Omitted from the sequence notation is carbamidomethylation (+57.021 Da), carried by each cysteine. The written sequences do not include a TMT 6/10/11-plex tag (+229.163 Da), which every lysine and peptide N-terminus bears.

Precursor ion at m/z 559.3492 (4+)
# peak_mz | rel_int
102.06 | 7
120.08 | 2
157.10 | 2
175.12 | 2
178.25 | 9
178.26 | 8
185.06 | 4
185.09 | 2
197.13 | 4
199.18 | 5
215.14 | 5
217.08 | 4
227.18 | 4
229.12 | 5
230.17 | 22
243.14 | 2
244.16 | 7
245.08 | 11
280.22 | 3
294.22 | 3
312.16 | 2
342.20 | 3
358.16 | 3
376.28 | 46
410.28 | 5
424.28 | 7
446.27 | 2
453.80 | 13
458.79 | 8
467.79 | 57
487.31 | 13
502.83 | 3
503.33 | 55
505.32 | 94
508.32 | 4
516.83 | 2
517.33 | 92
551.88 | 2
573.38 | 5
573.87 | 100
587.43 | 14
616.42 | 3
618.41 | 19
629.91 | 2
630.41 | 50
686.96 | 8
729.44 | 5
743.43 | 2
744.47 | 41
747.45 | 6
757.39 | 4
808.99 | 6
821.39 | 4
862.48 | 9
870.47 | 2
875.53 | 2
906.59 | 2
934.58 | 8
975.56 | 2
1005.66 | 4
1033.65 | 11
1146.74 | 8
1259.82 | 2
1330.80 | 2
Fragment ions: y1 +K = 376.28 | y2 +E = 505.32 | y3 +I = 618.41 | y4 +E = 747.45 | y5 +D = 862.48 | y6 +L = 975.56 | b1 +K = 587.43 | b1^2 = 294.22 | b3^2 +PY = 424.28 | b4 +S = 934.58 | b4^2 = 467.79 | b5 +V = 1033.65 | b5^2 = 517.33 | b6 +I = 1146.74 | b6^2 = 573.87 | b7 +L = 1259.82 | b7^2 = 630.41 | b8^2 +L = 686.96 | b9^2 +D = 744.47 | b10^2 +E = 808.99 | y2-H2O = 487.31 | y2-H2O^2 = 244.16 | y4-H2O = 729.44 | b4-H2O^2 = 458.79 | b5-H2O^2 = 508.32 | a4 = 906.59 | a5 = 1005.66 | int. IL-CO = 199.18 | int. EI-CO = 215.14 | int. DE-CO = 217.08 | int. IL = 227.18 | int. LD = 229.12 | int. EI = 243.14 | int. DE = 245.08 | int. LLD = 342.20 | int. LDE = 358.16 | imm(E) = 102.06 | whole tag = 230.17
Interpretation: KPYSVILLDEIEK
Reliability: confident
Theoretical neutral mass: 2233.3542 Da | Error: +6.0 ppm | Matched intensity: 83% | Cleavages seen: 11 of 12 | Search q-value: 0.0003 | Protein's organism: Desulfitobacterium hafniense | Observed mass: 2233.368 Da | Order not shown by the fragments: P2-Y3

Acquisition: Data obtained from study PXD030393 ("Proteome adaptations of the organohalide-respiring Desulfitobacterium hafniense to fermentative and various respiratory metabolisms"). Sample organism: Desulfitobacterium hafniense DCB-2. Digestion of the proteins employed trypsin. For these measurements the instrument was Orbitrap Fusion Lumos and fragmentation was done by HCD.